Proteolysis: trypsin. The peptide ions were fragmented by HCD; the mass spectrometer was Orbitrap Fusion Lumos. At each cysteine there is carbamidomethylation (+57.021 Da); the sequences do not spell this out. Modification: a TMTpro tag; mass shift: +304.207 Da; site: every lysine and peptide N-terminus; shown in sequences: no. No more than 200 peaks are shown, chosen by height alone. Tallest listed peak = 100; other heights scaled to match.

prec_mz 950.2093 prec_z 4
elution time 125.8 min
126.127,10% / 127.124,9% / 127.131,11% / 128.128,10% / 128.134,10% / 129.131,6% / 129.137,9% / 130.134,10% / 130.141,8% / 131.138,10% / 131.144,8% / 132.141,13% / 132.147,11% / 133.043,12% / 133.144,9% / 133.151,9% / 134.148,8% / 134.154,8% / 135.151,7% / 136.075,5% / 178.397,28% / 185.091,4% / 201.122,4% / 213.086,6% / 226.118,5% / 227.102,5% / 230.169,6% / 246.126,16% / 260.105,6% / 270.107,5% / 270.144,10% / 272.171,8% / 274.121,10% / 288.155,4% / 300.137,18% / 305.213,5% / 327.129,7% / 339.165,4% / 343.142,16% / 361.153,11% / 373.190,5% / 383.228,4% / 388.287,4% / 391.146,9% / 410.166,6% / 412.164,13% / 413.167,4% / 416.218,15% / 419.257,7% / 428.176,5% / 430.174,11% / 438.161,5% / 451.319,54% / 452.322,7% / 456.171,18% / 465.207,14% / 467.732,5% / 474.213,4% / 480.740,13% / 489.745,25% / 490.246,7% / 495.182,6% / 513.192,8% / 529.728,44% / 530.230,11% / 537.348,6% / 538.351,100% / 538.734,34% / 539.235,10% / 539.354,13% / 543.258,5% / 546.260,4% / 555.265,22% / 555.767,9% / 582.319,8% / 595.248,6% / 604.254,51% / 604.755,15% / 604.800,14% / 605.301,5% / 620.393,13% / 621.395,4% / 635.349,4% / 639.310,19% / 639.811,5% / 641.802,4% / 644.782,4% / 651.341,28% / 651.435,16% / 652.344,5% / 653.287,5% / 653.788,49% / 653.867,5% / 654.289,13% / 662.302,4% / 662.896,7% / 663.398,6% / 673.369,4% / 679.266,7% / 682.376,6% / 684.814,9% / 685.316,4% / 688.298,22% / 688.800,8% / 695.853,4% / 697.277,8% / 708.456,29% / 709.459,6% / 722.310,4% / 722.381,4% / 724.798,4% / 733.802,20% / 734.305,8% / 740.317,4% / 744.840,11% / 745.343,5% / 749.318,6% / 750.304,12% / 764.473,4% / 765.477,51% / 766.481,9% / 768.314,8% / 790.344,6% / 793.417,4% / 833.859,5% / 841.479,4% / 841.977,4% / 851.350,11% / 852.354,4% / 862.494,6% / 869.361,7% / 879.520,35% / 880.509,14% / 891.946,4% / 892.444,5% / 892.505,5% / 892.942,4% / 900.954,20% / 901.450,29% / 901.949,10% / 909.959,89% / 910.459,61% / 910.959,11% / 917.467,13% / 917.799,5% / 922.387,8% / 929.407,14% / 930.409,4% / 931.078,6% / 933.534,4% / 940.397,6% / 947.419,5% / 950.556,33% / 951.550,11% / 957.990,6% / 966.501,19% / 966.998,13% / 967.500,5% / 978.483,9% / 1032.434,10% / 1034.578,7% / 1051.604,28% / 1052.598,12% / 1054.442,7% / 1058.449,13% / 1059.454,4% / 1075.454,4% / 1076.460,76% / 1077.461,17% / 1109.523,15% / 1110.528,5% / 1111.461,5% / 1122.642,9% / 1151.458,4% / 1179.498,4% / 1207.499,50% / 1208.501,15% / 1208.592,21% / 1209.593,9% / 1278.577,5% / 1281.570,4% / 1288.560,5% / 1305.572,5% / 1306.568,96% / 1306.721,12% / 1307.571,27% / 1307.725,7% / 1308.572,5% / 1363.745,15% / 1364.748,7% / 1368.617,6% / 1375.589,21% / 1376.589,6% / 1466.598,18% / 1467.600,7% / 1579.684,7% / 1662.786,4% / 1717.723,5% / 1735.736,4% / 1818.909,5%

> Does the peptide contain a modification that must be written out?
Yes, this peptide carries phosphorylation on S3.

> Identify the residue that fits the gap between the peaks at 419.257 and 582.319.
The peaks are 163.062 apart, matching tyrosine (Y) with residue mass 163.063.

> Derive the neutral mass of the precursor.
Multiplying (m/z − 1.00728) by 4 gives a neutral mass of 3796.808 Da.

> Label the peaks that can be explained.
mz,ion
451.319,y1
538.351,y2
651.435,y3
708.456,y4
765.477,y5
879.520,y6
1051.604,y8
1122.642,y9
1306.721,y11
653.867,y11++
1363.745,y12
682.376,y12++
1818.909,y17
909.959,y17++
966.501,y18++
419.257,b1
582.319,b2
749.318,b3
947.419,b5
1076.460,b6
1207.499,b7
1306.568,b8
1466.598,b9
1579.684,b10
862.494,y6-NH3
933.534,y7-NH3
1034.578,y8-NH3
673.369,y12-H2O++
900.954,y17-H2O++
901.450,y17-NH3++
957.990,y18-NH3++
651.341,b3-H3PO4
929.407,b5-H2O
978.483,b6-H3PO4
1058.449,b6-H2O
1109.523,b7-H3PO4
1208.592,b8-H3PO4
1288.560,b8-H2O
1368.617,b9-H3PO4
1735.736,b12-H2O
1179.498,a7
1278.577,a8
185.091,int. PS
201.122,int. IS
213.086,int. PD
246.126,int. CI-CO
260.105,int. VC
270.107,int. PDG
270.144,int. ISS-H2O
274.121,int. CI
288.155,int. ISS
327.129,int. PDGG
343.142,int. CIS-H2O
361.153,int. CIS
373.190,int. VCI
391.146,int. MVC
456.171,int. PDGGE
513.192,int. PDGGEG
133.043,imm. C(cam)
136.075,imm. Y
305.213,whole tag
126.127,tag reporter
127.124,tag reporter
127.131,tag reporter
128.128,tag reporter
128.134,tag reporter
129.131,tag reporter
129.137,tag reporter
130.134,tag reporter
130.141,tag reporter
131.138,tag reporter
131.144,tag reporter
132.141,tag reporter
132.147,tag reporter
133.144,tag reporter
133.151,tag reporter
134.148,tag reporter
134.154,tag reporter
135.151,tag reporter
452.322,y1 iso1
539.354,y2 iso1
652.344,b3-H3PO4 iso1
709.459,y4 iso1
766.481,y5 iso1
901.949,y17-NH3++ iso1
910.459,y17++ iso1
910.959,y17++ iso2
930.409,b5-H2O iso1
966.998,y18++ iso1
967.500,y18++ iso2
1052.598,y8 iso1
1059.454,b6-H2O iso1
1077.461,b6 iso1
1110.528,b7-H3PO4 iso1
1208.501,b7 iso1
1209.593,b8-H3PO4 iso1
1307.571,b8 iso1
1307.725,y11 iso1
1308.572,b8 iso2
1364.748,y12 iso1
1467.600,b9 iso1

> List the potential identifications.
1. NYS(ph)PTEMVCISSLLPDGGEGPSATANGGLSK, probability 0.99

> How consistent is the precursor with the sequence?
The calculated value is m/z 950.2119, and the resulting error is -2.8 ppm.